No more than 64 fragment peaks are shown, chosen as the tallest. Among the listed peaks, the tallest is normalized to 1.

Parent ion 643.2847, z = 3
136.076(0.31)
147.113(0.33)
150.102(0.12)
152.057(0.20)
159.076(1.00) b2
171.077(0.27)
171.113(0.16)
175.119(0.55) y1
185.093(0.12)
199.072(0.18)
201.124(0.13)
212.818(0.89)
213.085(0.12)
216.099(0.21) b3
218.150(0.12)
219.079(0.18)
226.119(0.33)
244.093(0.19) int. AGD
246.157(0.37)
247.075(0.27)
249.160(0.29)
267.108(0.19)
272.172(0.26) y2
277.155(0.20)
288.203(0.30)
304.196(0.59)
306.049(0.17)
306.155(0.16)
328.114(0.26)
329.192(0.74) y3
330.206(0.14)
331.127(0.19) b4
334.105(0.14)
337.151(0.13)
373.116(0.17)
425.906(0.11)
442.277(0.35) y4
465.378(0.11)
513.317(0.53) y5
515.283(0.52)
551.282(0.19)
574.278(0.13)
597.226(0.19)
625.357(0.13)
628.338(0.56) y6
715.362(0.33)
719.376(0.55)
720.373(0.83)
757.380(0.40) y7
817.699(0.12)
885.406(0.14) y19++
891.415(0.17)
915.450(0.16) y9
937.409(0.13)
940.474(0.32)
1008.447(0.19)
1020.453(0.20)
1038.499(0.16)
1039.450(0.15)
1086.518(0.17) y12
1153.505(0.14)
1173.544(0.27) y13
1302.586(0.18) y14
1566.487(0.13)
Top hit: SAGDASHESGGGGTEDALGPR
Estimated probability: 99%
Chemical formula: C75H118N26O34; Theoretical neutral mass: 1926.8304 Da; Error: +1.0 ppm; Intensity explained: 34%; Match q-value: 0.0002; From protein: Formin-2 (FMN2, A0A8I3VXN3); Protein positions: 218-238; Organism: Callithrix jacchus

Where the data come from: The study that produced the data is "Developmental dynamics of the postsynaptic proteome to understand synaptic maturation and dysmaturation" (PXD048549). The study's record names Callithrix jacchus and Mus musculus. Experimental condition: health: normal; time: adult; extract: postsynaptic density fraction. The protease here was trypsin. Instrument = Q Exactive HF-X; fragmentation = HCD.